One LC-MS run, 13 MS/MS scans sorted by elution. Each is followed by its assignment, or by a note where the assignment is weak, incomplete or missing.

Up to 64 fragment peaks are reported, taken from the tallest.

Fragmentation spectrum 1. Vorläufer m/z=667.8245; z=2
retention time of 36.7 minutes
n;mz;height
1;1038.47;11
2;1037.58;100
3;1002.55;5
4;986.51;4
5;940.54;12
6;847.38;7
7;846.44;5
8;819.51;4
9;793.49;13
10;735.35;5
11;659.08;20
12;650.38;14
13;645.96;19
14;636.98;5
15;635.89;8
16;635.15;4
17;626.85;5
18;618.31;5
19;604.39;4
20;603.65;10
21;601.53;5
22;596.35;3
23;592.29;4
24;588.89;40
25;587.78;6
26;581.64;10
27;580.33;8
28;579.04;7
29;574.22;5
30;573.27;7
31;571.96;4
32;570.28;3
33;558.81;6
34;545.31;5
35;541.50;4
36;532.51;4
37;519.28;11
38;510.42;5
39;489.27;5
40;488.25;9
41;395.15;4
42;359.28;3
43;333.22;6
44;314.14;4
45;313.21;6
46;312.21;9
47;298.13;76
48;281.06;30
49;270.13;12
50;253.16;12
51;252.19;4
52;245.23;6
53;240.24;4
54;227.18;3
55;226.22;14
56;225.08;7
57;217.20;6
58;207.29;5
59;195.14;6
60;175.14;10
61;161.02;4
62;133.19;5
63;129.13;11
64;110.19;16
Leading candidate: C(+57.02)HPFFTGK(+57.02)QR [70%]
Assignments: 110.19 imm(H) | 133.19 a1 | 175.14 y1 | 270.13 a2 | 281.06 b2-NH3 | 298.13 b2 | 395.15 b3 | 488.25 y3 | 519.28 y8 2+ | 545.31 y4 | 659.08 prec-H2O 2+ | 793.49 y6 | 847.38 b7 | 940.54 y7 | 1037.58 y8 | 1038.47 y8 iso1

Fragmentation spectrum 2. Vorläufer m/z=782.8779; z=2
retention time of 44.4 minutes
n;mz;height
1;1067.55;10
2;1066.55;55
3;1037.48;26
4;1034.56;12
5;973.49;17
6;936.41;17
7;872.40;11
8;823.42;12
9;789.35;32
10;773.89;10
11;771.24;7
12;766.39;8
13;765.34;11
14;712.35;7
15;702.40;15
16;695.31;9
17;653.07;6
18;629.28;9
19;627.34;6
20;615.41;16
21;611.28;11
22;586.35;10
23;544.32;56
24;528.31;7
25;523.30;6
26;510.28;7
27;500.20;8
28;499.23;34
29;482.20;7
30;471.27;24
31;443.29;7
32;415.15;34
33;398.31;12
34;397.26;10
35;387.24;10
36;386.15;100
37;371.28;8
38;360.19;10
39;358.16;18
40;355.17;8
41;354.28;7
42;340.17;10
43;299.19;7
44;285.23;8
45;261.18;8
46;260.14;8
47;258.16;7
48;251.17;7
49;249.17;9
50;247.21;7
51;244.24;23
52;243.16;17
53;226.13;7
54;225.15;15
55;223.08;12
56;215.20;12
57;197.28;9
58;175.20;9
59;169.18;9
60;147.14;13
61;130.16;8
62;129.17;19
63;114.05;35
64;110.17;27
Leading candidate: (+42.01)-VTDGLTM(+15.99)SSAPSGGVK [80%]
Assignments: 114.05 a1 | 129.17 y1-H2O | 147.14 y1 | 215.20 a2 | 225.15 b2-H2O | 243.16 b2 | 285.23 y3-H2O | 340.17 b3-H2O | 358.16 b3 | 360.19 y4 | 397.26 b4-H2O | 415.15 b4 | 510.28 b5-H2O | 528.31 b5 | 544.32 y6 | 611.28 b6-H2O | 615.41 y7 | 629.28 b6 | 702.40 y8 | 712.35 y15 2+ | 773.89 prec-H2O 2+ | 789.35 y9 | 936.41 y10 | 1037.48 y11

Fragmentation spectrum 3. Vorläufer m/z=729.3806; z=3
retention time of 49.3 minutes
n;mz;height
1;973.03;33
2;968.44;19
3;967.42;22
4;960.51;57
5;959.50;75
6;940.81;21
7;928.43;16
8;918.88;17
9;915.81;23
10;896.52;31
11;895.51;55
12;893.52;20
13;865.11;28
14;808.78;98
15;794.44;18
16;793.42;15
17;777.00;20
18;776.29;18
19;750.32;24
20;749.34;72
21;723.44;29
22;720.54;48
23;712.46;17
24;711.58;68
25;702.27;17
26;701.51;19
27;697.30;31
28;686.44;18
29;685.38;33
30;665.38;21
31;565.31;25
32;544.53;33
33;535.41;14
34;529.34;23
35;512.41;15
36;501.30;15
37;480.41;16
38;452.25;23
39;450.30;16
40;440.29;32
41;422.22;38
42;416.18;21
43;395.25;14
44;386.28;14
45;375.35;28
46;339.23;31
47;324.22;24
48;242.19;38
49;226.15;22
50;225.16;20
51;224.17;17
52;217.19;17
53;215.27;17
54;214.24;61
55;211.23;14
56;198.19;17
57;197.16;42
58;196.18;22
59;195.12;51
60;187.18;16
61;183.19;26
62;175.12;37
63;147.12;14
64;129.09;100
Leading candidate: QLNTLGQDDIKPIPSDM(+15.99)KR as its M+1 isotope [99%]
Formula: C92H157N27O32S
Calculated mass: 2184.1209 Da
Bond coverage: 10 of 18
Protein: Uncharacterized protein (SPN3US_0254, G5DEZ7)
Stretches of unproven order: Q1-L2, G6-I10, P12-I13, P14-S15, M17-K18
Assignments: 175.12 y1 | 214.24 a2 | 224.17 b2-H2O | 225.16 b2-NH3 | 242.19 b2 | 375.35 y6 2+ | 450.30 y3 | 480.41 y8 2+ | 544.53 y9 2+ | 565.31 y4 | 723.44 prec-H2O 3+ | 749.34 y6 | 750.32 y6 iso1 | 808.78 y14 2+ | 865.11 y15 2+ | 915.81 y16 2+ | 959.50 y8 | 960.51 y8 iso1 | 967.42 b9-H2O

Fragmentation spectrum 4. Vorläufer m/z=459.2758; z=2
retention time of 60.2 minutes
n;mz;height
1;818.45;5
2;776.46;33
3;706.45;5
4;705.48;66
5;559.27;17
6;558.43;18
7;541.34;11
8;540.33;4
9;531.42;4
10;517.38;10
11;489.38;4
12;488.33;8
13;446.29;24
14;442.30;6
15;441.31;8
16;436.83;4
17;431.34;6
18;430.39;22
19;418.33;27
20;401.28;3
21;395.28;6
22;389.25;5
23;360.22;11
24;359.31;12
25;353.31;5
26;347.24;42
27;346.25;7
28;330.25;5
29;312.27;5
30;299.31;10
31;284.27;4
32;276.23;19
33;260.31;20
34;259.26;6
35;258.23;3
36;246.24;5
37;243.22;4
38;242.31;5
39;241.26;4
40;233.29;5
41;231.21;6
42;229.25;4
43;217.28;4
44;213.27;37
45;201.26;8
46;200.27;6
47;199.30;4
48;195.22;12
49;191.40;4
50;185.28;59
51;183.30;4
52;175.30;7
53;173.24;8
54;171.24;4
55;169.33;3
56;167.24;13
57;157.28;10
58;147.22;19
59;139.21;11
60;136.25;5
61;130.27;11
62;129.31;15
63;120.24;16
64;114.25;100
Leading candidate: (+42.01)-VAFQAVIK [85%]
Formula: C44H72N10O11
Calculated mass: 916.5382 Da
Bond coverage: 7 of 7
Stretches of unproven order: none
Assignments: 114.25 a1 | 120.24 imm(F) | 147.22 y1 | 185.28 a2 | 195.22 b2-H2O | 213.27 b2 | 242.31 y2-H2O | 260.31 y2 | 353.31 y6 2+ | 359.31 y3 | 360.22 b3 | 430.39 y4 | 431.34 y4 iso1 | 488.33 b4 | 541.34 b5-H2O or y5-NH3 | 558.43 y5 | 705.48 y6 | 706.45 y6 iso1 | 776.46 y7

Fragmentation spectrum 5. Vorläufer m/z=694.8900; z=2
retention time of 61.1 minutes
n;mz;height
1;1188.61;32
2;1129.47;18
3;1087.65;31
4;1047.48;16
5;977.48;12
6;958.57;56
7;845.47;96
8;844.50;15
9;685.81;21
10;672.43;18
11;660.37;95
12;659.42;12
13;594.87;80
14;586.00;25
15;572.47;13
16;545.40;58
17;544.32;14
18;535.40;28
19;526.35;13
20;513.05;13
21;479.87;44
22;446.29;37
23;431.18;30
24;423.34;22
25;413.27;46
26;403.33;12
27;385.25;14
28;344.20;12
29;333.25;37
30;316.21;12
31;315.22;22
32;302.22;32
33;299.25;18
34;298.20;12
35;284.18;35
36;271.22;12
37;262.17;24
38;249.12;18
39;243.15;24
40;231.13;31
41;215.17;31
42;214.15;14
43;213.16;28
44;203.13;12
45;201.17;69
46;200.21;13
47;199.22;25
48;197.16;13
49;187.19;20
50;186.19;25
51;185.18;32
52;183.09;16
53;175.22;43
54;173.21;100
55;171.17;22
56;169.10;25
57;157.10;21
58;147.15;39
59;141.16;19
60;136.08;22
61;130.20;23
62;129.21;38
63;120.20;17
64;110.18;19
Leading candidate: SLTEIK(+57.02)DVLASR [75%]
Assignments: 157.10 y1-H2O | 173.21 a2 | 175.22 y1 | 183.09 b2-H2O | 201.17 b2 | 262.17 y2 | 284.18 b3-H2O | 302.22 b3 | 315.22 y3-H2O | 333.25 y3 | 403.33 a4 | 413.27 b4-H2O | 431.18 b4 | 446.29 y4 | 479.87 y8 2+ | 526.35 b5-H2O | 544.32 b5 | 545.40 y5 | 594.87 y10 2+ | 660.37 y6 | 685.81 prec-H2O 2+ | 844.50 b7 | 845.47 y7 | 958.57 y8 | 1087.65 y9 | 1188.61 y10

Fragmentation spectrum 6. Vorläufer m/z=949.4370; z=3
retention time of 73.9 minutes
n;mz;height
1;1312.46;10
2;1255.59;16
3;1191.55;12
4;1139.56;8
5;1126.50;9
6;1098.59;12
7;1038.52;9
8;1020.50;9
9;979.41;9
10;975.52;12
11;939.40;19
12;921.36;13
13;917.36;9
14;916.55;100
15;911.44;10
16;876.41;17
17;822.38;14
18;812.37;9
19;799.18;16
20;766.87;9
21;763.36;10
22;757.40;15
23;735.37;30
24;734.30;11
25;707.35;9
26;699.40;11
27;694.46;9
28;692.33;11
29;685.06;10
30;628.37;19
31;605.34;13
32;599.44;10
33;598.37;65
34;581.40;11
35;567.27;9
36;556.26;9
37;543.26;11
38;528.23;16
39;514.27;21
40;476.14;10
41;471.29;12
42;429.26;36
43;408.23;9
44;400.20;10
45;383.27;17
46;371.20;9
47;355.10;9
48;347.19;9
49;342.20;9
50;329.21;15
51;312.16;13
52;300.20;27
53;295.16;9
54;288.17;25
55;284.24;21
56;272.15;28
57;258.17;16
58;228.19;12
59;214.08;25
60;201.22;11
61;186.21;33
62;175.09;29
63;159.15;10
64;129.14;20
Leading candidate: DAGGWTFTPPTSWGAGDYTLSVSVEDK as its M+2 isotope [45%]; else DAGGWTFTPTGAWADGDYTLSVSVEDK [10%]
The fragments do not clearly separate these candidates.
Assignments under the best match: 129.14 y1-H2O | 159.15 imm(W) | 628.37 y11 2+ | 692.33 y13 2+ | 735.37 b7 | 763.36 y7 | 766.87 b15 2+ | 876.41 y8 | 1255.59 y11 | 1312.46 y12

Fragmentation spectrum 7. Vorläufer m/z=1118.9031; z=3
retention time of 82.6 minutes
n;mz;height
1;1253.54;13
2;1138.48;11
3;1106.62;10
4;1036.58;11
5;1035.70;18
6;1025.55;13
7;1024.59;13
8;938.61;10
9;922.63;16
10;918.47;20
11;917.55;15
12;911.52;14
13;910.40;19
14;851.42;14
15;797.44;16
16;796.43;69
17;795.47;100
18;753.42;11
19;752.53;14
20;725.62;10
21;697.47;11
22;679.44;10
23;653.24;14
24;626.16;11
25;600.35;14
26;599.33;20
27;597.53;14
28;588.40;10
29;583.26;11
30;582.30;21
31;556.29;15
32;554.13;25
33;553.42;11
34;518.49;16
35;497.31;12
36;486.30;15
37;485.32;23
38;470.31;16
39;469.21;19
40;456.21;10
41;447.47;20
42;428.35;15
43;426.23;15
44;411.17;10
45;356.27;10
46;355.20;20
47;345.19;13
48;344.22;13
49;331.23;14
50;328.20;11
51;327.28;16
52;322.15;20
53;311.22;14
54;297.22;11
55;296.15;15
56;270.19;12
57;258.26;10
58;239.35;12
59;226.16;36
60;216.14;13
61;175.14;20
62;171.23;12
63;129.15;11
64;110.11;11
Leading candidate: TPAGTKPVVALASQQAPQENLDLNDPVN(+0.98)YFR [65%]; else TPAGTKPVVALASQQAPQENLDLN(+0.98)DPVNYFR [25%]
Too few site-determining ions to place the modification firmly.
Protein: Uncharacterized protein (SPN3US_0032, G5DEC5)
Assignments under the best match: 171.23 a2 | 175.14 y1 | 270.19 b3 | 322.15 y2 | 327.28 b4 | 426.23 b9 2+ | 428.35 b5 | 485.32 y3 | 518.49 b11 2+ | 554.13 b12 2+ | 556.29 b6 | 582.30 y4-H2O | 597.53 b13 2+ | 600.35 y4 | 725.62 b15 2+ | 752.53 b8 | 796.43 y6 | 797.44 y6 iso1 | 911.52 y7 | 922.63 b10 | 1025.55 y8 | 1035.70 b11 | 1036.58 b11 iso1 | 1138.48 y9 | 1253.54 y10

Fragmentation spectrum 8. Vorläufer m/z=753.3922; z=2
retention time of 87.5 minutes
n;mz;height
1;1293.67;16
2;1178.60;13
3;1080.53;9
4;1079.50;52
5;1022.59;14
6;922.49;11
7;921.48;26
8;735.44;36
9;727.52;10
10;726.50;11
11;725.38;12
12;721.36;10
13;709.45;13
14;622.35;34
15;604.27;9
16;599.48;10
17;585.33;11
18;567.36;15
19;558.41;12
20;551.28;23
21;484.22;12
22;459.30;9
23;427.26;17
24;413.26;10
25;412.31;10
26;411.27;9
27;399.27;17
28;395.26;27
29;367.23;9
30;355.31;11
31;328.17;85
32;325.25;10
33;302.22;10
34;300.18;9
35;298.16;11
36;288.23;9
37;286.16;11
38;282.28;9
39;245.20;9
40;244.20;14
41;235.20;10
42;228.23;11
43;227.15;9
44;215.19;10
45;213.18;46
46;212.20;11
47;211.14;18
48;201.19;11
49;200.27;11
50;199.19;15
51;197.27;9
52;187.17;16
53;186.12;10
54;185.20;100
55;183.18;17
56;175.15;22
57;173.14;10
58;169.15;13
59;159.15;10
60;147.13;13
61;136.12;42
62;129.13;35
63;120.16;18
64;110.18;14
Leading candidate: (+26.02)-SVDVGTWIAGVGYR [85%]
Calculated mass: 1504.7674 Da
Bond coverage: 10 of 13
Stretches of unproven order: S1-V2, G10-V11, G12-Y13
Assignments: 136.12 imm(Y) | 159.15 imm(W) | 175.15 y1 | 185.20 a2 | 213.18 b2 | 300.18 a3 | 328.17 b3 | 395.26 y3 | 399.27 a4 | 427.26 b4 | 484.22 b5 | 551.28 y5 | 567.36 b6-H2O | 585.33 b6 | 604.27 y6-H2O | 622.35 y6 | 735.44 y7 | 921.48 y8 | 922.49 y8 iso1 | 1022.59 y9 | 1079.50 y10 | 1080.53 y10 iso1 | 1178.60 y11 | 1293.67 y12

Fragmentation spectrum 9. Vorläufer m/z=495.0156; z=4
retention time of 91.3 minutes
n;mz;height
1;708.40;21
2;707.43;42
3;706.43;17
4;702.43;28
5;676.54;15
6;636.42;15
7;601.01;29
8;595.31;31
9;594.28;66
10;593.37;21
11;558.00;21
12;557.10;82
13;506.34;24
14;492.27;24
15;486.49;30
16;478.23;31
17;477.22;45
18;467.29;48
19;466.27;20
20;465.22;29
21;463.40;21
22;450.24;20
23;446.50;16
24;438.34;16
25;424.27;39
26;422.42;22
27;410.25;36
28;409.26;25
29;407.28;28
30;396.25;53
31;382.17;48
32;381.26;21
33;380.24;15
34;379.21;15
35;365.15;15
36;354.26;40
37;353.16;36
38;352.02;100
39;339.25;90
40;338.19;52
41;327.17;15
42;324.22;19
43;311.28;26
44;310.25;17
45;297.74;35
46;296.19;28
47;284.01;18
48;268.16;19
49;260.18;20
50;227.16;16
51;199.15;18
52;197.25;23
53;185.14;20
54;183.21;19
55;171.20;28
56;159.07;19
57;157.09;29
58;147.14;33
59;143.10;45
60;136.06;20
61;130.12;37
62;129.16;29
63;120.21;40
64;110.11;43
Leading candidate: (+26.02)-MGHIELASPTAHIWFLK [85%]
Calculated mass: 1976.0342 Da
Bond coverage: 11 of 16
Stretches of unproven order: M1-H3, A7-S8, P9-A11
Assignments: 110.11 imm(H) | 120.21 imm(F) | 129.16 y1-H2O | 130.12 a1 | 147.14 y1 | 159.07 imm(W) | 260.18 y2 | 324.22 a3 | 352.02 b3 | 407.28 y3 | 422.42 y6 2+ | 465.22 b4 | 557.10 y9 2+ | 593.37 y4 | 594.28 b5 | 595.31 b5 iso1 | 706.43 y5 | 707.43 b6 | 708.40 b6 iso1

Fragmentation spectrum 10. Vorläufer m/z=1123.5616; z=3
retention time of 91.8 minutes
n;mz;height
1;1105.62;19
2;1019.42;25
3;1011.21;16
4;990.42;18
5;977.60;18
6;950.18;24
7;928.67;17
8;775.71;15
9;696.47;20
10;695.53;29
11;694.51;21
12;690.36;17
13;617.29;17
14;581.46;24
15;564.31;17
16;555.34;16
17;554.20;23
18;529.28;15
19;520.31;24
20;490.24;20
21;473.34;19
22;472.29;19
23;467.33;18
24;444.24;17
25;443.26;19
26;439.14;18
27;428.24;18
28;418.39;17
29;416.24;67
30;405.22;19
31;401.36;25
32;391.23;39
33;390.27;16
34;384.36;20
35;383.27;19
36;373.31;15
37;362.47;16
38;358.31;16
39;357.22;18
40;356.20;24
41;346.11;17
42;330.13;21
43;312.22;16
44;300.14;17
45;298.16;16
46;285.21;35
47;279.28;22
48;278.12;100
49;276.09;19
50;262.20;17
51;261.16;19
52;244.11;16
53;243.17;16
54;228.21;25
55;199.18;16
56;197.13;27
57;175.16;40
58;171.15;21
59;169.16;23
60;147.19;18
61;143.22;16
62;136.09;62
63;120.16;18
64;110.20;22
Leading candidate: YNIEPVITLSHFEM(+15.99)PLHLVQHYGGWTNR as its M+1 isotope [65%]
Assignments: 110.20 imm(H) | 120.16 imm(F) | 136.09 imm(Y) | 175.16 y1 | 278.12 b2 | 373.31 b3-H2O or y3-NH3 | 390.27 y3 | 391.23 b3 | 520.31 b4 | 617.29 b5 | 690.36 y6 | 977.60 y16 2+ | 990.42 y8 | 1019.42 b17 2+

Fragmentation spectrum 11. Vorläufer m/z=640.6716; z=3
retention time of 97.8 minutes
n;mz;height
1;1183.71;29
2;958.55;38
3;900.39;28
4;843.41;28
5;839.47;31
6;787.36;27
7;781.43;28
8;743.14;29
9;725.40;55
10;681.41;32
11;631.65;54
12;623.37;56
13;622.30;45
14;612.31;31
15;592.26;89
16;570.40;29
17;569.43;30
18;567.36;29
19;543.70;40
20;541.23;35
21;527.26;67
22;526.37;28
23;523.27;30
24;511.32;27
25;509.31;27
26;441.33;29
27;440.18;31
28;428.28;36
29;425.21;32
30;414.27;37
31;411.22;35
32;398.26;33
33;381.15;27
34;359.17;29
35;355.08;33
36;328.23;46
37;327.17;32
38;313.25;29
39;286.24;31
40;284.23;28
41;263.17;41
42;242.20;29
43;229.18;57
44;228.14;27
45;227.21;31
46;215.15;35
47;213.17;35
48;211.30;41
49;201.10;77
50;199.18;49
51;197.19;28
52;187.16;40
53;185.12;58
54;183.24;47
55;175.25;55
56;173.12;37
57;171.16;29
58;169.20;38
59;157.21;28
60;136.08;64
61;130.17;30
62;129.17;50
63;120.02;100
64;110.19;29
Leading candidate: no confident match

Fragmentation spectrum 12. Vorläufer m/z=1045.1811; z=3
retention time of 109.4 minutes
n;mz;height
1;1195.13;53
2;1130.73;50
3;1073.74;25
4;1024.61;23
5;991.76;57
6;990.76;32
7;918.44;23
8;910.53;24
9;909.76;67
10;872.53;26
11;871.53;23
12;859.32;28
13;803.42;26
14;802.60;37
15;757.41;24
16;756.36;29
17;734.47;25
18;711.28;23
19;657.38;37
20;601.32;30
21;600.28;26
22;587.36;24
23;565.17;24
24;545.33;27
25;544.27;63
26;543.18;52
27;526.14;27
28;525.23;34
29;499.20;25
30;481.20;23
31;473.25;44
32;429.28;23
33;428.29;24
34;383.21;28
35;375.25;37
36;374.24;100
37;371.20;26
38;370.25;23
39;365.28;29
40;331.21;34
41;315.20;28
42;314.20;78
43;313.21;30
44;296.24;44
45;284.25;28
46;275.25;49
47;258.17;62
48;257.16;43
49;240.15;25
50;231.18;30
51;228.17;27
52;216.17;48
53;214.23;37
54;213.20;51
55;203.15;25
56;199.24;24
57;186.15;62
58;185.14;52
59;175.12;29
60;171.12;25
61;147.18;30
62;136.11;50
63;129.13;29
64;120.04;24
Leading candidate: ETTNNGQEDYYTITELFN(+0.98)KDVLAVVQK [65%]; else ETTNN(+0.98)GQEDYYTITELFNKDVLAVVQK [10%]
Too few site-determining ions to place the modification firmly.
Assignments under the best match: 120.04 imm(F) | 136.11 imm(Y) | 147.18 y1 | 203.15 a2 | 231.18 b2 | 257.16 y2-H2O | 275.25 y2 | 374.24 y3 | 375.25 y3 iso1 | 473.25 y4 | 543.18 b5-NH3 | 544.27 y5 | 545.33 y5 iso1 | 600.28 b6-NH3 | 657.38 y6 | 756.36 y7 | 871.53 y8 | 909.76 y16 2+ | 991.76 y17 2+ | 1130.73 y19 2+ | 1195.13 y20 2+

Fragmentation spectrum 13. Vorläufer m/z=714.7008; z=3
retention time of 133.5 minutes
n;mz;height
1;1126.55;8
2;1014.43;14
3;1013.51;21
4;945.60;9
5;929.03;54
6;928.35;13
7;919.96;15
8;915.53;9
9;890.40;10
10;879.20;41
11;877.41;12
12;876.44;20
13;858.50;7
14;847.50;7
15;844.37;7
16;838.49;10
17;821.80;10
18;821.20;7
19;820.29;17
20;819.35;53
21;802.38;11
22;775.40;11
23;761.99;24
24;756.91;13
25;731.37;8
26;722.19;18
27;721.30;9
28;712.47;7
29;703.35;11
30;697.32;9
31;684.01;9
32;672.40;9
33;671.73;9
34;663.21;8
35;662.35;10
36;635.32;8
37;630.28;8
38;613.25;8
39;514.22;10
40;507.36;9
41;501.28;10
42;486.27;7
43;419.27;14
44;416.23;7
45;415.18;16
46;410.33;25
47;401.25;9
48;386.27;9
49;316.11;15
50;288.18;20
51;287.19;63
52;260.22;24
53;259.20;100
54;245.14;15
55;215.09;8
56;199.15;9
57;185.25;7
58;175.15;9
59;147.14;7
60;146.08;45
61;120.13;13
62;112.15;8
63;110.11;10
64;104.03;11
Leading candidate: (+26.02)-IFVDEAVSELHTIQDMLR [85%]
Calculated mass: 2141.0827 Da
Bond coverage: 14 of 17
Stretches of unproven order: I1-F2, S8-E9, Q14-D15
Assignments: 104.03 imm(M) | 110.11 imm(H) | 112.15 a1 | 120.13 imm(F) | 175.15 y1 | 259.20 a2 | 287.19 b2 | 288.18 y2 | 386.27 b3 | 401.25 y3-H2O | 419.27 y3 | 501.28 b4 | 507.36 y8 2+ | 630.28 b5 | 662.35 y5 | 671.73 y11 2+ | 712.47 y12-H2O 2+ | 721.30 y12 2+ | 756.91 y13 2+ | 775.40 y6 | 821.80 y14 2+ | 858.50 y7-H2O | 876.44 y7 | 877.41 y7 iso1 | 879.20 y15 2+ | 928.35 y16 2+ or b16 2+ | 1013.51 y8 | 1014.43 y8 iso1 | 1126.55 y9

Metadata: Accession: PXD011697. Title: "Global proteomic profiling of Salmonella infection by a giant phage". Sample source (organism): Salmonella phage SPN3US. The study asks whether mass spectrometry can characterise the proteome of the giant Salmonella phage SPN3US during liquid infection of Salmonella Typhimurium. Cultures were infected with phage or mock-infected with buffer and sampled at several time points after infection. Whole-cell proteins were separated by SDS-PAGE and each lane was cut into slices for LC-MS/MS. Conditions of this sample: material: cells; medium: M9CA medium with glucose. Digestion protease: trypsin. Instrument | Orbitrap Fusion Lumos. Fragment m/z values are accurate only to about 0.5.